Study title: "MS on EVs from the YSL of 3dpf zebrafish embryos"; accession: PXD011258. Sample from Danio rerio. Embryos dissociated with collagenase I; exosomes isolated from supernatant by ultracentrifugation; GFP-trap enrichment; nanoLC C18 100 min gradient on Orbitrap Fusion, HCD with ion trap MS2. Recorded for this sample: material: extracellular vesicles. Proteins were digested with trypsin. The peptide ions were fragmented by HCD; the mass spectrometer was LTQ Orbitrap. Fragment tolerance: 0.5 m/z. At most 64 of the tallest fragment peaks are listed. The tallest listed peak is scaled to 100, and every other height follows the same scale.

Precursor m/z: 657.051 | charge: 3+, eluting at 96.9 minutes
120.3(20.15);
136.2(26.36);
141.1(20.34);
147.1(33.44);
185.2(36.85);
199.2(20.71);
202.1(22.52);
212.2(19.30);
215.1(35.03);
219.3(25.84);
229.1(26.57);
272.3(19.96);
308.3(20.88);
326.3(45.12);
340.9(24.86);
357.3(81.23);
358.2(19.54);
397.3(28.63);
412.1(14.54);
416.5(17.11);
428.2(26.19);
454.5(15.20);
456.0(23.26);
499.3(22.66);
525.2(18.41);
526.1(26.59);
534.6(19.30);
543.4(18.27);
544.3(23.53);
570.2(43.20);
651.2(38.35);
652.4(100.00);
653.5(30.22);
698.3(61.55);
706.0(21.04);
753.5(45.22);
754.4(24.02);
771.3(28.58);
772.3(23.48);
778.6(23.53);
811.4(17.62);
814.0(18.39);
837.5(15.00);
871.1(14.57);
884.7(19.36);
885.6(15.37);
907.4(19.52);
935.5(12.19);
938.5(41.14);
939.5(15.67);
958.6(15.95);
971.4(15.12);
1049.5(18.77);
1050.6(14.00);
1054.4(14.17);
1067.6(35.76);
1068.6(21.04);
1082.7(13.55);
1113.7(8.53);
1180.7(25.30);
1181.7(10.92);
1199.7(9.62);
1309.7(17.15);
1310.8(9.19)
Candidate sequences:
1. QTLAFVEIEK[Carbamidomethyl]TPVVPIK | 0.90
Chemical formula: C92H153N21O26 | Calculated monoisotopic mass: 1968.1296 Da | Intensity explained: 44% | Backbone bonds with an ion: 10 of 16 | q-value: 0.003 | Measured neutral mass: 1968.131 Da
Fragment assignments:
147.1 y1
357.3 y3
652.4 y6
753.5 y7
938.5 y8
1067.6 y9
534.6 y9++
1180.7 y10
1309.7 y11
778.6 y13++
814.0 y14++
397.3 b4-NH3
544.3 b5-NH3
1199.7 b10-NH3
202.1 a2
543.4 b5-H2O or y14+++
651.2 precursor-H2O+++
358.2 y3 isotope
653.5 y6 isotope
754.4 y7 isotope
939.5 y8 isotope
1068.6 y9 isotope
1181.7 y10 isotope
1310.8 y11 isotope